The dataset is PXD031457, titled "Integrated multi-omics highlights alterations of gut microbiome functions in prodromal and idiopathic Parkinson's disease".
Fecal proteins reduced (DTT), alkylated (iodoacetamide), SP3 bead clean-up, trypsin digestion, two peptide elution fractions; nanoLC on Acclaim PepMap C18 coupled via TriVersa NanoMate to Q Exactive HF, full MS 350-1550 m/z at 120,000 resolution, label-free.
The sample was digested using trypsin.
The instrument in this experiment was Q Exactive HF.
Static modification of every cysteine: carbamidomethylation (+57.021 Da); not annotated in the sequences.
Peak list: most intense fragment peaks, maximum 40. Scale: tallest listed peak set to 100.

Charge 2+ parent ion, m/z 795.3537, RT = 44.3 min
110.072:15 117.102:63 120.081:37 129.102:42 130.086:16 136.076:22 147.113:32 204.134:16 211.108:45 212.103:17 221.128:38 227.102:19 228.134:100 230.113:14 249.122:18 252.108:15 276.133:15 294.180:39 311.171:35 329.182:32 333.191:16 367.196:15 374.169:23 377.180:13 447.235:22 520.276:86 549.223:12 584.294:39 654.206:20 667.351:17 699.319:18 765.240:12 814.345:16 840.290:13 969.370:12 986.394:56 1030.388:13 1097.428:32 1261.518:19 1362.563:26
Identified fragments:
147.113	y1
333.191	y2
447.235	y3
584.294	y4
699.319	y5
814.345	y6
986.394	y8
1261.518	y10
1362.563	y11
228.134	b2
329.182	b3
129.102	y1-H2O
130.086	y1-NH3
969.370	y8-NH3
1097.428	y9-NH3
211.108	b2-NH3
311.171	b3-H2O
212.103	internal QT-H2O
221.128	internal TF-CO
230.113	internal QT
249.122	internal TF
252.108	internal HN
276.133	internal FQ
377.180	internal QTF
110.072	Imm-H
120.081	Imm-F
Best hit: VQTFQGDDDHNWK
Reliability: near certain, 99%
PTMs: none
Monoisotopic mass: 1588.6906 Da
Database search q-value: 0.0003
Stretches of unproven order: V1-Q2, F4-Q5, G6-D7